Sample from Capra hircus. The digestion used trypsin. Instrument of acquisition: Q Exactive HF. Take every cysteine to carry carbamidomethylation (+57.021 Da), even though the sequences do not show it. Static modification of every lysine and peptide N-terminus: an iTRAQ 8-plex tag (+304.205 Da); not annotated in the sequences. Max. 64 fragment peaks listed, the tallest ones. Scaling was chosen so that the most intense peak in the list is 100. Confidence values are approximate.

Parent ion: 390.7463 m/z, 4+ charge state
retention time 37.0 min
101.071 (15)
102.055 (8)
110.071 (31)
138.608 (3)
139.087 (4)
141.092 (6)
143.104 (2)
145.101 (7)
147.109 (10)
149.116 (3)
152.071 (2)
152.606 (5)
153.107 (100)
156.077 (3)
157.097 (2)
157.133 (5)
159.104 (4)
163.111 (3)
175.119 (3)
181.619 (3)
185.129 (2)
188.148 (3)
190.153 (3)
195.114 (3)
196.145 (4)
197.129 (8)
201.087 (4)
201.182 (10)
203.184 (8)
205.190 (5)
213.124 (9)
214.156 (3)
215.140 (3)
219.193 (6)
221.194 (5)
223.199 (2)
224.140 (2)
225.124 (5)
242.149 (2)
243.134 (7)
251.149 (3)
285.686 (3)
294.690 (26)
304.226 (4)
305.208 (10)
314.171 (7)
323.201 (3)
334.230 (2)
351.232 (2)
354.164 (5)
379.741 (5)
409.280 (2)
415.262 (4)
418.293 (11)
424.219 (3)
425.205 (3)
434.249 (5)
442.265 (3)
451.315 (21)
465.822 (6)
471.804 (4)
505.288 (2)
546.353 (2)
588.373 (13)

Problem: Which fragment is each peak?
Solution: {"101.07": "imm(Q)", "102.06": "imm(E)", "110.07": "imm(H)", "294.69": "y2++", "305.21": "intact tag", "314.17": "int(LEA)", "351.23": "y3++", "418.29": "b1", "442.27": "y5-H2O++", "451.32": "y1", "546.35": "b2", "588.37": "y2"}

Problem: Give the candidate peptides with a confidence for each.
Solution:
* LQLEAIHK, probability 95%

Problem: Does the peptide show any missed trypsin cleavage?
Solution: No, none.

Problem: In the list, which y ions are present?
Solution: y1, y2 and y3.

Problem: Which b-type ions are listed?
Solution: b1 and b2.